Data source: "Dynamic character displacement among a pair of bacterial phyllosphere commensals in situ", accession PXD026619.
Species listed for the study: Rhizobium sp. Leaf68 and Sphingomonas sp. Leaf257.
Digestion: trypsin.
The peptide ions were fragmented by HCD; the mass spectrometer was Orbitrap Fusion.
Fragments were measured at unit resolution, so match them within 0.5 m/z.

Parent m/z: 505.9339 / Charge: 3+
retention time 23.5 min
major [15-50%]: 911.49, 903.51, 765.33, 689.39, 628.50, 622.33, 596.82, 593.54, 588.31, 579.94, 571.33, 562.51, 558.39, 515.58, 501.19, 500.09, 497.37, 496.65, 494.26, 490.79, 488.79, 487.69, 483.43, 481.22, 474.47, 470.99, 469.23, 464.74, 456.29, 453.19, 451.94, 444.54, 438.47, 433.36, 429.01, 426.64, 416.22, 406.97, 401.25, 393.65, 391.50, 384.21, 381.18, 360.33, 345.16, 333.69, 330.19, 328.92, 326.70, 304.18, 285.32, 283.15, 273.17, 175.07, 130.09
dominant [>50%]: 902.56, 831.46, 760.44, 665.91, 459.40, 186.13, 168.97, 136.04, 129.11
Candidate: GQSGANVAAATEVGKR [very high]
Chemical formula: C61H106N22O23
Monoisotopic mass: 1514.7801 Da
Precursor mass error: -0.2 ppm
Bond coverage: 13 of 15
Protein: Large ribosomal subunit protein uL18 (rplR, A0A147HZP9)
Residues: 63-78
Residues whose order the peaks leave open: G1-Q2, G14-K15
Identified fragments:
- 175.07: y1
- 360.33: y3
- 459.40: y4
- 588.31: y5
- 689.39: y6
- 760.44: y7
- 831.46: y8
- 416.22: y8^2
- 902.56: y9
- 451.94: y9^2
- 501.19: y10^2
- 558.39: y11^2
- 622.33: y13^2
- 665.91: y14^2
- 444.54: y14^3
- 186.13: b2
- 273.17: b3
- 330.19: b4
- 401.25: b5
- 464.74: b11^2
- 571.33: y5-NH3
- 384.21: b5-NH3
- 500.09: p-H2O^3
- 903.51: y9 13C